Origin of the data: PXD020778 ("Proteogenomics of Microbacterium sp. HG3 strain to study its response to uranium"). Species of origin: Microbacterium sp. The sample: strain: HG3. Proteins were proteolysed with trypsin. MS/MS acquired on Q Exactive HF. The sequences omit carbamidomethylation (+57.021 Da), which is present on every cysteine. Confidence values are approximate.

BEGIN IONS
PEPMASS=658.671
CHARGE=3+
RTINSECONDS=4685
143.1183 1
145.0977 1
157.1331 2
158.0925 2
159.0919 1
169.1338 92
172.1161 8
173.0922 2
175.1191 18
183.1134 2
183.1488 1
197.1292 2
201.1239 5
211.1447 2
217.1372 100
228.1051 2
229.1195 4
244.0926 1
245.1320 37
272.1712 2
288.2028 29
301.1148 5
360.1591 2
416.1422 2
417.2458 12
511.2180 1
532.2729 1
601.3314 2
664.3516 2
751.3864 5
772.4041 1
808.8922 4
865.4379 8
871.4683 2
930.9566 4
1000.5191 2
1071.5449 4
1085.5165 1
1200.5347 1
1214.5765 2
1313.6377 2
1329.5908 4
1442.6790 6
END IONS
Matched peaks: y1-NH3+ (158.0925), y1+ (175.1191), internal-VT-H2O (183.1134), internal-VT (201.1239), a2+ (217.1372), internal-LD (229.1195), internal-QD (244.0926), b2+ (245.1320), y2+ (288.2028), internal-DGQ (301.1148), internal-MLD (360.1591), internal-DGQD (416.1422), y3+ (417.2458), y4+ (532.2729), y10++ (601.3314), y13++ (751.3864), y14++ (808.8922), y15++ (865.4379), y7-NH3+ (871.4683), y16++ (930.9566), y9-NH3+ (1071.5449)
Peptide matches:
* IMLDGQDIAEVTRDELR - 99%
Mods: none | Chemical formula: C82H140N24O30S | Calculated monoisotopic mass: 1972.9888 Da | Bond coverage: 9 of 16 | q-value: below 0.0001 | Neutral mass: 1972.991 Da